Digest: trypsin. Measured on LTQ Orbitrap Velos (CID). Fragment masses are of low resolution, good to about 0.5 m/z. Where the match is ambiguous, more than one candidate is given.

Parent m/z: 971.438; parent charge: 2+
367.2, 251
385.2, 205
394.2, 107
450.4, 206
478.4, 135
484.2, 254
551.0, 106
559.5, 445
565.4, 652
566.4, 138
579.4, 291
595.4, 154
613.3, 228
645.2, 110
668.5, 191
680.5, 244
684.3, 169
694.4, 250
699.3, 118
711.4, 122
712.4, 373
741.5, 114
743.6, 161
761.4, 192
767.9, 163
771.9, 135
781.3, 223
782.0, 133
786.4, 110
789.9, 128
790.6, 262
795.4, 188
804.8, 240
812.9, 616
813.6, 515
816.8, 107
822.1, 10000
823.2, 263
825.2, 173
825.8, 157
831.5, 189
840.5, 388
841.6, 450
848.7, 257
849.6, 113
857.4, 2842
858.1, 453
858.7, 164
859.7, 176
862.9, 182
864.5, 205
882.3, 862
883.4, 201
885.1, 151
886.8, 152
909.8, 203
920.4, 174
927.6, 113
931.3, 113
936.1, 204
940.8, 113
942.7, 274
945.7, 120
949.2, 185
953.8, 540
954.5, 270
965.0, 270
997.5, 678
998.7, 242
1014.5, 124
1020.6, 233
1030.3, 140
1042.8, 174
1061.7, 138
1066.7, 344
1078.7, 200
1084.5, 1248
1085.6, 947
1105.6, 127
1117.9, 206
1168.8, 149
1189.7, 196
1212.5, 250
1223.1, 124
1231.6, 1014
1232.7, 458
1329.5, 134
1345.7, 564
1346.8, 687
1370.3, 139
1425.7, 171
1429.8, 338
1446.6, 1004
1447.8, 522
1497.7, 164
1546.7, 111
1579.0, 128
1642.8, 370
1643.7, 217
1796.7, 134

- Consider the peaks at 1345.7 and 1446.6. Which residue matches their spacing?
  The interval measures 100.9 and matches threonine (T), residue mass 101.0.

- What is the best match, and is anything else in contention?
  EVAPVTNFSDSDDTM[Oxidation]VAK
Estimated probability: 0.99

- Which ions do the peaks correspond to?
  565.4 y5, 566.4 y5 iso1, 579.4 b6-H2O, 680.5 y6, 694.4 b7-NH3, 822.1 y15++, 840.5 b8-H2O, 841.6 b8-NH3, 857.4 y16++, 864.5 y8-H2O, 882.3 y8, 883.4 y8 iso1, 997.5 y9, 1084.5 y10, 1085.6 y10 iso1, 1231.6 y11, 1232.7 y11 iso1, 1345.7 y12, 1446.6 y13, 1447.8 y13 iso1, 1642.8 y15, 1643.7 y15 iso1

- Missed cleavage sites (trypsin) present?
  Missed sites: 0.

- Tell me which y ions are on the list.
  y5, y6, y8, y9, y10, y11, y12, y13, y15 and y16.

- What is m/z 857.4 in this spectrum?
  The peak at m/z 857.4 comes from y16++, that is, the last 16 residues (APVTNFSDSDDTMVAK), charge 2+.